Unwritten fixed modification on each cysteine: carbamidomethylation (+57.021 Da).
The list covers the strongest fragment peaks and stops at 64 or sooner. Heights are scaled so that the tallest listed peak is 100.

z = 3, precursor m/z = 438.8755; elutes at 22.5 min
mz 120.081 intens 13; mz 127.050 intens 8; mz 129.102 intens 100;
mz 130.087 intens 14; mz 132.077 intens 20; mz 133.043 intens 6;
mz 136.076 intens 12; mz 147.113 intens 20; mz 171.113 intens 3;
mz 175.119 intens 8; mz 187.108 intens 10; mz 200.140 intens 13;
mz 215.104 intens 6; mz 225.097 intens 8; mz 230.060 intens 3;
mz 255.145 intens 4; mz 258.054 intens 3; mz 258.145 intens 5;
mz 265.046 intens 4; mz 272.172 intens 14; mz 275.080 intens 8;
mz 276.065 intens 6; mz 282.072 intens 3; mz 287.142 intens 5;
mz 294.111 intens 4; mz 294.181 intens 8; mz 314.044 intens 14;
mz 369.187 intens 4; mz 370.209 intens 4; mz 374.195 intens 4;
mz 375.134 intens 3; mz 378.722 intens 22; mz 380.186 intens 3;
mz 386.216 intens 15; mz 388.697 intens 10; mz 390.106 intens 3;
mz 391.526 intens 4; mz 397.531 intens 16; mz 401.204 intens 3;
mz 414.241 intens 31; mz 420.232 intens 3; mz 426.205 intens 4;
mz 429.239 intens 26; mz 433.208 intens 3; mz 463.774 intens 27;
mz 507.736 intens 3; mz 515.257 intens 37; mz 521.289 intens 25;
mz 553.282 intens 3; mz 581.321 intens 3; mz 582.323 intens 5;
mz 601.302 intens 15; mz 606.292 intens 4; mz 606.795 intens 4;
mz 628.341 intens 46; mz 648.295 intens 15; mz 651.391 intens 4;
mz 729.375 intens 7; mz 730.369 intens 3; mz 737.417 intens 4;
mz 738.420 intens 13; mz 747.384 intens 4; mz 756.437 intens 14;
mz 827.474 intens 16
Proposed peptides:
1) GDKYHQYEFK | 0.90
Modifications: none
Chemical formula: C61H83N15O18
Calculated mass: 1313.6041 Da
Neutral mass: 1313.605 Da
Fragment matches: imm. F 120.08, y1-H2O 129.10, y1-NH3 130.09, imm. Y 136.08, y1 147.11, y2 294.18, y6 2+ 426.21, precursor-NH3 3+ 433.21, y7 2+ 507.74
Further peaks fit a co-eluting peptide: NCDVAKIENPR, 3+, precursor 439.22. Ions: y1 175.12, y2 272.17, b2 275.08, y3 386.22, b3 390.11, y4 515.26, y5 628.34, y6 756.44, y7 827.47

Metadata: The origin of the sample is Dicentrarchus labrax. Experimental condition: material: blood serum. The protein sample was treated with trypsin for digestion. MS/MS acquired on Orbitrap Exploris 480.